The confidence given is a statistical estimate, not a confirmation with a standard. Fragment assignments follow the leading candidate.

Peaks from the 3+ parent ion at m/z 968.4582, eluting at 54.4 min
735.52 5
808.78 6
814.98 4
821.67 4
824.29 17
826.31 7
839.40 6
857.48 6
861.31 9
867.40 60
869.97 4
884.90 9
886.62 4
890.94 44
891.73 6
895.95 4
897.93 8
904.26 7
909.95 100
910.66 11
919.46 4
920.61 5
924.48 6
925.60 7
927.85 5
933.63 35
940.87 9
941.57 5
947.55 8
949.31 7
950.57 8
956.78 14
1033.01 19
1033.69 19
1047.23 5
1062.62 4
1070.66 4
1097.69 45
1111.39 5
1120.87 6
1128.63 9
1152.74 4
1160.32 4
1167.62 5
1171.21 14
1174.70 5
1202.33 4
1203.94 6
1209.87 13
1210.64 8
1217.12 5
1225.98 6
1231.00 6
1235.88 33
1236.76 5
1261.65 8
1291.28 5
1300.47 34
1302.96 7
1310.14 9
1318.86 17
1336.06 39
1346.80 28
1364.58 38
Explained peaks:
b_21+++: 824.29
b_22+++ or b_15-H2O++: 867.40
b_23+++: 890.94
b_24+++: 909.95
b_25+++: 933.63
b_16++: 940.87
b_18++: 1033.01
y_19++: 1062.62
b_19++: 1097.69
b_20++: 1171.21
b_21++: 1235.88
b_22++: 1300.47
y_24++: 1318.86
b_23++: 1336.06
b_24++: 1364.58
Likeliest peptide: [Delta:H(2)C(2)]-IQDAVLNEYHRLGDTEALEFEEAGAS (confidence 80%); alternatively other (confidence 20%)

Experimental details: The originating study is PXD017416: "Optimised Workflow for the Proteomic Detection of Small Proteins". The sample comes from Bacillus subtilis subsp. subtilis str. 168. Recorded for this sample: strain: 168 trp+; material: cells (intracellular proteins); extract: Lys-C digest; method: LTQ Orbitrap Elite, CID. Fragment ions were generated by CID. Fragment masses are of low resolution, good to about 0.5 m/z.